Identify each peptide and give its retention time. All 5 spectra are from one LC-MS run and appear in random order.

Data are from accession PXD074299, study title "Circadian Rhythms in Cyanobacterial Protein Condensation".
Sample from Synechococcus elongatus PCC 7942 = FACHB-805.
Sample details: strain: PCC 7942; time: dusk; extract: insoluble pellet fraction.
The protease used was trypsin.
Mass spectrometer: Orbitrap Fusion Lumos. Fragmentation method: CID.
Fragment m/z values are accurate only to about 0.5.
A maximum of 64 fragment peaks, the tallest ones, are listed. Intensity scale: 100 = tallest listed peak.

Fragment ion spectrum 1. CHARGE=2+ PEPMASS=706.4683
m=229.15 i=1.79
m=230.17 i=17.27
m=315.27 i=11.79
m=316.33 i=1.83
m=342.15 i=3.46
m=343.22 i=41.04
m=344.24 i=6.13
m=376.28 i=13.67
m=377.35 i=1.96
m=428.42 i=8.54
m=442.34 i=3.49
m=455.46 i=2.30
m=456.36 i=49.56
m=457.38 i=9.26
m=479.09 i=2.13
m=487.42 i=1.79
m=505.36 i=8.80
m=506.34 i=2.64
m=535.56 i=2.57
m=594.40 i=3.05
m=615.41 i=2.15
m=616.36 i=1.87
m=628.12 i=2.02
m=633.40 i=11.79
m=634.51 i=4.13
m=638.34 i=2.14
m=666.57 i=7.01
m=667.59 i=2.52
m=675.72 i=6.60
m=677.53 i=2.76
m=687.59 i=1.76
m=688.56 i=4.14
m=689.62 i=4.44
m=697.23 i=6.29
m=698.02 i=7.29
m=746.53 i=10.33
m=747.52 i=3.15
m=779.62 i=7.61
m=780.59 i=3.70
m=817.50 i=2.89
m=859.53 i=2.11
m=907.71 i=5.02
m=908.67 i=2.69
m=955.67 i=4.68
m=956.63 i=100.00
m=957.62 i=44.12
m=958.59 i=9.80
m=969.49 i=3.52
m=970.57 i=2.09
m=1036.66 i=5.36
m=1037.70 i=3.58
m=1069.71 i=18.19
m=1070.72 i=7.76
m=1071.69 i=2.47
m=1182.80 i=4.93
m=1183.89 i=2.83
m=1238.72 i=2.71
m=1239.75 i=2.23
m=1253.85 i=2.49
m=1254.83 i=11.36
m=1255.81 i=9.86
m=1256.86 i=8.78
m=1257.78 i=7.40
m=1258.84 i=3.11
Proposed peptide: [TMT6plex]-LLPLLQEK[TMT6plex] - near certain, 99%
Annotated peaks: 315.27 [a1]; 343.22 [b1]; 376.28 [y1]; 377.35 [y1 iso1]; 428.42 [a2]; 456.36 [b2]; 457.38 [b2 iso1]; 487.42 [y2-H2O]; 505.36 [y2]; 506.34 [y2 iso1]; 615.41 [y3-H2O]; 633.40 [y3]; 634.51 [y3 iso1]; 666.57 [b4]; 667.59 [b4 iso1]; 746.53 [y4]; 747.52 [y4 iso1]; 779.62 [b5]; 780.59 [b5 iso1]; 859.53 [y5]; 907.71 [b6]; 908.67 [b6 iso1]; 956.63 [y6]; 957.62 [y6 iso1]; 1036.66 [b7]; 1037.70 [b7 iso1]; 1069.71 [y7]; 1070.72 [y7 iso1]
RT (min): 86.1

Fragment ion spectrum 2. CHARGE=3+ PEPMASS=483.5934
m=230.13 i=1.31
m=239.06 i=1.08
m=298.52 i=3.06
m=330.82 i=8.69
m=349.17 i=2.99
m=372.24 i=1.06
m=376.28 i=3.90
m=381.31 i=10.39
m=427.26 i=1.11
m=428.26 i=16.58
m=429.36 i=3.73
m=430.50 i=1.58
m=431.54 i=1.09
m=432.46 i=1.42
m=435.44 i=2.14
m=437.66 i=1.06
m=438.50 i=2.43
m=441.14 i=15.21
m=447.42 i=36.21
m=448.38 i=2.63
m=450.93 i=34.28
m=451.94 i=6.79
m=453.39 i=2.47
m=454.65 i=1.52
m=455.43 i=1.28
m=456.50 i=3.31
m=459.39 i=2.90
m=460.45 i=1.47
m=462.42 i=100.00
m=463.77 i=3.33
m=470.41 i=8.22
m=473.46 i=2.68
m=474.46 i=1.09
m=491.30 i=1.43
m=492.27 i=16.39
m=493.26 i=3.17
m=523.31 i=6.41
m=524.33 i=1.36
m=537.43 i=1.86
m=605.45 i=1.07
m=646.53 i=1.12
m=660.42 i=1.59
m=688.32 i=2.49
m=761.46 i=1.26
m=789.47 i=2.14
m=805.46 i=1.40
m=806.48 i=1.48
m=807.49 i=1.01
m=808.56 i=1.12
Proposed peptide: [TMT6plex]-M[Oxidation]DPVTHM[Oxidation]K[TMT6plex] - near certain, 99%
Annotated peaks: 330.82 [y3(2+)]; 349.17 [a1]; 376.28 [y1]; 381.31 [y4(2+)]; 463.77 [b6(2+)]; 470.41 [y6-H2O(2+)]; 492.27 [b2]; 493.26 [b2 iso1]; 523.31 [y2]; 524.33 [y2 iso1]; 688.32 [b4]; 789.47 [b5]
RT (min): 52.6

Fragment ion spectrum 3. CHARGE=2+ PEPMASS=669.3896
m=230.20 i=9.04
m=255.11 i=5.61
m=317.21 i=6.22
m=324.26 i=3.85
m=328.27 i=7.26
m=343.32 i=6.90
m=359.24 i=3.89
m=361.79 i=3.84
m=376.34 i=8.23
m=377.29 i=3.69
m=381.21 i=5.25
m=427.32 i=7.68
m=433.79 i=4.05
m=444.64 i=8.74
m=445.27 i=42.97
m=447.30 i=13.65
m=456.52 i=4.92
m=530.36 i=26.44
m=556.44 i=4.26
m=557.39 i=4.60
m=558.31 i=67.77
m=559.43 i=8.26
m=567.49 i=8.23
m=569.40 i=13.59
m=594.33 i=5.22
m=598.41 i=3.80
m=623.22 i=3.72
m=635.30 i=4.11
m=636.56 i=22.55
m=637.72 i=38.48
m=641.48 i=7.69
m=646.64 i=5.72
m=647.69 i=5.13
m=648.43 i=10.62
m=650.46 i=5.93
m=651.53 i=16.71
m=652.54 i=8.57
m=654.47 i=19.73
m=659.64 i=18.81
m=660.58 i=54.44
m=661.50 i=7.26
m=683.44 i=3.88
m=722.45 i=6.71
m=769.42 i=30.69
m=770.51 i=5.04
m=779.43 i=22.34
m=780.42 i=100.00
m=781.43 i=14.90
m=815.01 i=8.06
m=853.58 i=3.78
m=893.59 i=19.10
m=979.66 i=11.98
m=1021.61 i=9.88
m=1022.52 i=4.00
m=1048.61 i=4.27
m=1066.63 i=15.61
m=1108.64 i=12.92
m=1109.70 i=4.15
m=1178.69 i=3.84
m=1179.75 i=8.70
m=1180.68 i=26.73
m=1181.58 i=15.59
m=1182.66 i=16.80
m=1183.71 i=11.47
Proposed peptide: [TMT6plex]-SQIPNPLSPR - near certain, 99%
Annotated peaks: 255.11 [y2-NH3]; 317.21 [b1]; 359.24 [y3]; 427.32 [b2-H2O]; 445.27 [b2]; 447.30 [y8(2+)]; 530.36 [a3]; 558.31 [b3]; 559.43 [b3 iso1]; 569.40 [y5]; 660.58 [p-H2O(2+)]; 683.44 [y6]; 769.42 [b5]; 770.51 [b5 iso1]; 780.42 [y7]; 781.43 [y7 iso1]; 893.59 [y8]; 979.66 [b7]; 1021.61 [y9]; 1022.52 [y9 iso1]; 1048.61 [b8-H2O]; 1066.63 [b8]
RT (min): 66.5

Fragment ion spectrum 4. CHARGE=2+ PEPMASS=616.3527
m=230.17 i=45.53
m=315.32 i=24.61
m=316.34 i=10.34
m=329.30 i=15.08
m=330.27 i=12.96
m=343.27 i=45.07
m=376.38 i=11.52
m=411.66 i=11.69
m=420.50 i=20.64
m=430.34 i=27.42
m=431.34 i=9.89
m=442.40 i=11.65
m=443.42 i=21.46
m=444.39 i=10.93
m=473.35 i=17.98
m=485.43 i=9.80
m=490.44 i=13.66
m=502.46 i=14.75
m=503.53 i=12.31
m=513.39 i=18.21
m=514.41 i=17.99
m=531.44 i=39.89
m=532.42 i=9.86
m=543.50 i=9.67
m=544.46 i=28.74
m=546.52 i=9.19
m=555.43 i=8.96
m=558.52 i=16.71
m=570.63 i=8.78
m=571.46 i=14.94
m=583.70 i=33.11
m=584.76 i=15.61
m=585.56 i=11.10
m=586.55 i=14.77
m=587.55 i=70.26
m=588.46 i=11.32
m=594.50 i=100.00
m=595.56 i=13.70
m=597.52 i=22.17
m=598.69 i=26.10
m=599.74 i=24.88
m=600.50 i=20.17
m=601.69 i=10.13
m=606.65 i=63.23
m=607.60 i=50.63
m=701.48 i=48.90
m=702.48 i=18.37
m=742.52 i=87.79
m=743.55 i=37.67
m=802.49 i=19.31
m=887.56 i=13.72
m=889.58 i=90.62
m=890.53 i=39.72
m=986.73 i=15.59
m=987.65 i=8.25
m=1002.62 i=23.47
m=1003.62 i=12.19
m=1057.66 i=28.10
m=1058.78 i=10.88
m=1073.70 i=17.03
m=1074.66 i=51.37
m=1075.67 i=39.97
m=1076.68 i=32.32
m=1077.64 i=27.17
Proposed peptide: [TMT6plex]-LSTPNPFAR - near certain, 99%
Annotated peaks: 315.32 [a1]; 343.27 [b1]; 430.34 [b2]; 431.34 [b2 iso1]; 473.35 [y4-NH3]; 490.44 [y4]; 513.39 [b3-H2O]; 531.44 [b3]; 532.42 [b3 iso1]; 701.48 [y6]; 702.48 [y6 iso1]; 742.52 [b5]; 743.55 [b5 iso1]; 802.49 [y7]; 889.58 [y8]; 890.53 [y8 iso1]; 986.73 [b7]; 987.65 [b7 iso1]; 1057.66 [b8]; 1058.78 [b8 iso1]
RT (min): 69.5

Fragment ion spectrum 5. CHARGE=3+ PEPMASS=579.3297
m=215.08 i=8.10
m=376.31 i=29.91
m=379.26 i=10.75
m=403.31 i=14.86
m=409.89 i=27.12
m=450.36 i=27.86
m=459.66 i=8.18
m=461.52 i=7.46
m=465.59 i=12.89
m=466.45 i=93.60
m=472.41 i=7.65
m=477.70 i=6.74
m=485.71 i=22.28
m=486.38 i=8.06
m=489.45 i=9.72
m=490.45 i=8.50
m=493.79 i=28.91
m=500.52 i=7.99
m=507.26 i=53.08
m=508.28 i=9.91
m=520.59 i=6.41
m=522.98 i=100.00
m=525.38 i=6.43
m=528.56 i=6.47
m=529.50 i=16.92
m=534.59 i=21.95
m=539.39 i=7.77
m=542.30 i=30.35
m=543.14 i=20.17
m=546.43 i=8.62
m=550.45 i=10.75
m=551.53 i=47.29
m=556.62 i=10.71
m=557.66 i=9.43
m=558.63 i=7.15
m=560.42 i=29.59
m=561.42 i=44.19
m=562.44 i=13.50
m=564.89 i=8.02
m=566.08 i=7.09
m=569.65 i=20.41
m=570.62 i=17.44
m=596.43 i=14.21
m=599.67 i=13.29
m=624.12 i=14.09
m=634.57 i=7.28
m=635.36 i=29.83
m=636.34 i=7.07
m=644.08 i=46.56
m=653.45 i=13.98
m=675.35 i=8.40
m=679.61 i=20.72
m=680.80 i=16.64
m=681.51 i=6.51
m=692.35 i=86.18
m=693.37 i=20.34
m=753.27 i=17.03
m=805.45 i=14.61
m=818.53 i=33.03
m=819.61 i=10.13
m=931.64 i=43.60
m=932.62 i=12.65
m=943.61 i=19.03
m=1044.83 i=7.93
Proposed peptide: [TMT6plex]-YQLLALIGQGAM[Oxidation]GR - near certain, 99%
Annotated peaks: 379.26 [y3]; 403.31 [y8(2+)]; 450.36 [y4]; 459.66 [y9(2+)]; 466.45 [b6(2+)]; 507.26 [y5]; 508.28 [y5 iso1]; 522.98 [b7(2+)]; 542.30 [b8-H2O(2+)]; 551.53 [b8(2+)]; 634.57 [b3]; 635.36 [y6]; 636.34 [y6 iso1]; 644.08 [b10(2+)]; 675.35 [y7-NH3]; 679.61 [b11(2+)]; 692.35 [y7]; 693.37 [y7 iso1]; 753.27 [b12(2+)]; 805.45 [y8]; 818.53 [b5]; 819.61 [b5 iso1]; 931.64 [b6]; 932.62 [b6 iso1]; 1044.83 [b7]
RT (min): 87.6